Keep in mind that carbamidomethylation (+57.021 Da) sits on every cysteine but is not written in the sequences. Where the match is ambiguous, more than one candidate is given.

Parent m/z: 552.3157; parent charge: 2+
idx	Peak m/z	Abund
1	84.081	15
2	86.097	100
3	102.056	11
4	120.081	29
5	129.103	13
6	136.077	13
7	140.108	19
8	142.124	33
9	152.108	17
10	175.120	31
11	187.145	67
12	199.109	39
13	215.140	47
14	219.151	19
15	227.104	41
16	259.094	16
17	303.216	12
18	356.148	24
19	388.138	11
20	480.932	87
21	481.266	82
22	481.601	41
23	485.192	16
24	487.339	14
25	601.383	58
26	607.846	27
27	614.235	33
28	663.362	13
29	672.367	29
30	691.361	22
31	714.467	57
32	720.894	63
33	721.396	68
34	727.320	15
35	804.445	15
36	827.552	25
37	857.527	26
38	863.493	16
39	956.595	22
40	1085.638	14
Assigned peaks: 175.120 y1 +R; 691.361 y6; 804.445 y7 +L; 86.097 imm L/I
Matches:
* ISVLGK[Propionyl]GSMR, 40%
* anything else, 60%
Measured neutral mass: 1102.617 Da

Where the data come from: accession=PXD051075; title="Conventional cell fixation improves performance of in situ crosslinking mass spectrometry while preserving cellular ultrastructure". The study covers Escherichia coli and Homo sapiens. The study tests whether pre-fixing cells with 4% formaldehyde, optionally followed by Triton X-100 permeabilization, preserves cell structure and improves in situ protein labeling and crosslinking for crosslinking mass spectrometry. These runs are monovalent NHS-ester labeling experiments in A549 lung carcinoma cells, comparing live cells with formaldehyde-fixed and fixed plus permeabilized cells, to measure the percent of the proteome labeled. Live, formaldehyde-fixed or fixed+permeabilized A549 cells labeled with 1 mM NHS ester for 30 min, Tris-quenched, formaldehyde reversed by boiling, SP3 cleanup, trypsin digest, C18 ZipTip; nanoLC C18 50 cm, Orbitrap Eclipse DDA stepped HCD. Experimental condition: strain: A549; material: cells; treatment: 4% formaldehyde fixation; dose: 1 mM labeling reagent; time: 30 min labeling; medium: Ham's F-12K with 10% FBS. Proteins were cut into peptides with trypsin. Recorded with HCD fragmentation (instrument: Orbitrap Eclipse).